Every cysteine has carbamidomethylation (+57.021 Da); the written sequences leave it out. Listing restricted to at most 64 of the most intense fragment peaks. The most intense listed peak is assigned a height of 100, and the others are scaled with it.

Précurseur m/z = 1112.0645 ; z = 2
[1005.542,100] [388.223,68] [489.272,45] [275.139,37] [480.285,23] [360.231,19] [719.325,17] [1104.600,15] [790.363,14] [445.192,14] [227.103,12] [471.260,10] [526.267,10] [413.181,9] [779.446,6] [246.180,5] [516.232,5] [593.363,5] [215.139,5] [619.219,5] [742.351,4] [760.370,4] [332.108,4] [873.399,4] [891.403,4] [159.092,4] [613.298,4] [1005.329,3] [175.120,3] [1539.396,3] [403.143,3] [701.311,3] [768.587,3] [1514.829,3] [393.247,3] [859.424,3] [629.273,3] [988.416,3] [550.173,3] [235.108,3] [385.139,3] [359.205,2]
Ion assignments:
Imm-W 159.09
internal-IT 215.14
internal-PE 227.10
internal-SF 235.11
y2 246.18
b2 275.14
internal-TDD 332.11
a3 360.23
b3 388.22
y3 393.25
internal-TDDA 403.14
internal-PEW 413.18
internal-ITDD 445.19
b4-H2O 471.26
y4 480.29
b4 489.27
internal-PEWL 526.27
y5 593.36
internal-PEWLS 613.30
b6-H2O 701.31
b6 719.33
internal-PEWLSF 760.37
y6 779.45
b7 790.36
y15-NH3++ 859.42
b8-H2O 873.40
b8 891.40
b9-H2O 988.42
y8 1005.54
y9 1104.60
Leading candidate: (fo)-VFITDDATDLVPEWLSFVK
Estimated confidence: 90%
Next best: none found
Modifications: formylation on the N-terminus
Chemical formula: C105H155N21O32
Calculated mass: 2222.1147 Da
Bond coverage: 13 of 18
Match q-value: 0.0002
Organism: Sordaria macrospora
Neutral mass: 2222.114 Da

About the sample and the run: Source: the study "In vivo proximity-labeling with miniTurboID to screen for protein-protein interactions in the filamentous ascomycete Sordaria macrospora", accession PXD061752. The biological source of the sample is Sordaria macrospora. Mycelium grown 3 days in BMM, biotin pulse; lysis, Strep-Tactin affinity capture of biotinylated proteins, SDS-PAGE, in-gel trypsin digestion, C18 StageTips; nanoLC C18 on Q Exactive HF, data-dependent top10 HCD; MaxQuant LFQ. The digest was prepared with trypsin. Tandem mass spectra were obtained on Q Exactive HF. The software merged each recognised isotope cluster into one peak at charge 1.